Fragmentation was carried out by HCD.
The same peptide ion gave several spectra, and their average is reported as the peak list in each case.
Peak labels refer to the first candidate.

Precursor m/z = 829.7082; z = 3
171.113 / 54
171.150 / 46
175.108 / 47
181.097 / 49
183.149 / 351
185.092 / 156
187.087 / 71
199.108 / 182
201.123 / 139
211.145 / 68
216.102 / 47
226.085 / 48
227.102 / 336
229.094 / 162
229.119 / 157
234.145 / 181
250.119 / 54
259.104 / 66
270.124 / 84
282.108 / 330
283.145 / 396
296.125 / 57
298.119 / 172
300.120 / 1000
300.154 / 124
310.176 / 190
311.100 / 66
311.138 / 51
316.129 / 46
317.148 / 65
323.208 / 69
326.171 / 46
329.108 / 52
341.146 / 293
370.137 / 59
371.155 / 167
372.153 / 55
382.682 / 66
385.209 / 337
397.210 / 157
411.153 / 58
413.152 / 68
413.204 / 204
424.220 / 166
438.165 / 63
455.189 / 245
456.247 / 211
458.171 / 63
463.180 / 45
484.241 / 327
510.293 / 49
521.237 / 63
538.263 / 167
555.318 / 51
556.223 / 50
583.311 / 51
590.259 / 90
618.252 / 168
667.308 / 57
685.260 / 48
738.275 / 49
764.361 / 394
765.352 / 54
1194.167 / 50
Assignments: 310.176 [y2+ +YK], 424.220 [y3+ +N], 538.263 [y4+ +N], 667.308 [y5+ +E], 764.361 [y6+ +P], 382.682 [y6++], 311.138 [b2+ +FY], 521.237 [y4-NH3+], 283.145 [a2+], 765.352 [y6+ 13C]
First choice: FYPSDIAVEWESNGQPENNYK
Estimated confidence: probable, 90%
Close rivals: none
Modifications: none | Formula: C112H155N27O38 | Share of listed intensity explained: 18%